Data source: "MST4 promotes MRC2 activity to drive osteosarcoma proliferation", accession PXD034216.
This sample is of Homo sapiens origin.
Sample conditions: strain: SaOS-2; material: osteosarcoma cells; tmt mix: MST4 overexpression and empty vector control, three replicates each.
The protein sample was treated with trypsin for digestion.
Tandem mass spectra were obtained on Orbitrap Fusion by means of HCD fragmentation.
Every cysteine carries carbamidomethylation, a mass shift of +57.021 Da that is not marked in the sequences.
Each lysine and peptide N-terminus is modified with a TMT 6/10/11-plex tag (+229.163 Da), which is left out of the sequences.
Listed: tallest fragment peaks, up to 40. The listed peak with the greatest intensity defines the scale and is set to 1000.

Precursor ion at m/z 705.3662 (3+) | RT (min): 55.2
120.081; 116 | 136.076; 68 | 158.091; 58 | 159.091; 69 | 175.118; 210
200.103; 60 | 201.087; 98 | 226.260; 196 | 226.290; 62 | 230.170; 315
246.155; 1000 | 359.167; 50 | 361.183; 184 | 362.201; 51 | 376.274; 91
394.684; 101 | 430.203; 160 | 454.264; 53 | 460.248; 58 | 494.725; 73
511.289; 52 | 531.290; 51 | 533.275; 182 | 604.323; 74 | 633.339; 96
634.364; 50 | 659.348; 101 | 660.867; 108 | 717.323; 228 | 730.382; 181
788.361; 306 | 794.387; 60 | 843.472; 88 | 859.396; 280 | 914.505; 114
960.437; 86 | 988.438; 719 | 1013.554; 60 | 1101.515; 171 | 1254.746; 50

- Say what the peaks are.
  y_1-NH3+ at 158.091, y_1+ at 175.118, internal AQ at 200.103, internal AE at 201.087, cleaved tag at 230.170, y_2+ at 246.155, y_3+ at 361.183, y_4+ at 460.248, y_5+ at 531.290, y_6+ at 659.348, b_4+ at 717.323, y_7+ at 730.382, b_5+ at 788.361, y_8+ at 843.472, b_6+ at 859.396, y_9+ at 914.505, b_7+ at 988.438, b_8+ at 1101.515

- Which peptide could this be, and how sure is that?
  NEEDAAELVALAQAVN[Deamidated]AR (99%)

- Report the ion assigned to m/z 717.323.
  m/z 717.323 is labelled b_4+, which refers to the first 4 residues (NEED), charge 1+.